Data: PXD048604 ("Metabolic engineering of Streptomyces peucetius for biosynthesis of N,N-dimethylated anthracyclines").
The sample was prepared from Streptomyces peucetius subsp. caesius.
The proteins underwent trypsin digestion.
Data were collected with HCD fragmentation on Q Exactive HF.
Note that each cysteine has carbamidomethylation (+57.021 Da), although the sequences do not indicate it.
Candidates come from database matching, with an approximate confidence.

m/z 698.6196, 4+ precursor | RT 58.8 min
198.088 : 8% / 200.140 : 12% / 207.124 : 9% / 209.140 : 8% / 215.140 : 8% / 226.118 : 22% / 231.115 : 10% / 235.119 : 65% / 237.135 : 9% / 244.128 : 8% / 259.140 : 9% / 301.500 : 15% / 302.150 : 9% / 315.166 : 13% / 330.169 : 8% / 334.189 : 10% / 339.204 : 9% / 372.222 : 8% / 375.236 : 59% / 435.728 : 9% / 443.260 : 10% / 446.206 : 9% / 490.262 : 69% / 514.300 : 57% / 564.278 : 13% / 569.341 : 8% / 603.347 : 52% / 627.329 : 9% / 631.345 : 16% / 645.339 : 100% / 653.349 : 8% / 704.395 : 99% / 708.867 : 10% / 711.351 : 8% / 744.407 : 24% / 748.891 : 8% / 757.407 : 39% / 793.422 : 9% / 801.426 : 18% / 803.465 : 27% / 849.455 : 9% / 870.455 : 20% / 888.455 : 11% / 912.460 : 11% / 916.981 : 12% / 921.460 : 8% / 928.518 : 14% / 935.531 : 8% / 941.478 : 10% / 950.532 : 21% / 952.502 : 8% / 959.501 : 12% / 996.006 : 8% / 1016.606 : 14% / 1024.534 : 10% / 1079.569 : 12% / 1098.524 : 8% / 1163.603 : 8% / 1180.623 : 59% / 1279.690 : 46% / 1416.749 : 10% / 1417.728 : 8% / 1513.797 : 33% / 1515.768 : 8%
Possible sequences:
- KATAAAMVGSAFTAPHVTEFVTIDVTR [50%]
- KATAAAMVGSAFTAPHVTEFVTLDVTR [50%]
Leucine and isoleucine cannot be told apart here.
Measured neutral mass: 2790.449 Da
Ions assigned for the leading candidate: [(375.236, "y3 +VTR"), (490.262, "y4 +D"), (603.347, "y5 +I"), (704.395, "y6 +T"), (803.465, "y7 +V"), (950.532, "y8 +F"), (1079.569, "y9 +E"), (1180.623, "y10 +T"), (1279.690, "y11 +V"), (1416.749, "y12 +H"), (708.867, "y12++"), (1513.797, "y13 +P"), (757.407, "y13++"), (916.981, "y16++ +FTA"), (952.502, "y17++ +A"), (996.006, "y18++ +S"), (1024.534, "y19++ +G"), (200.140, "b2 +KA"), (372.222, "b4 +TA"), (443.260, "b5 +A"), (514.300, "b6 +A"), (645.339, "b7 +M"), (744.407, "b8 +V"), (801.426, "b9 +G"), (888.455, "b10 +S"), (959.501, "b11 +A"), (921.460, "b19++"), (259.140, "y2-NH3"), (1163.603, "y10-NH3"), (631.345, "y11-H2O++"), (748.891, "y13-NH3++"), (627.329, "b7-H2O"), (870.455, "b10-H2O"), (435.728, "b10-H2O++"), (941.478, "b11-H2O"), (912.460, "b19-H2O++"), (207.124, "internal PH-CO"), (209.140, "internal HV-CO"), (215.140, "internal TI"), (226.118, "internal ATA-H2O"), (231.115, "internal MV"), (235.119, "internal PH"), (237.135, "internal HV"), (244.128, "internal ATA"), (315.166, "internal ATAA"), (334.189, "internal PHV"), (564.278, "internal PHVTE"), (711.351, "internal PHVTEF")]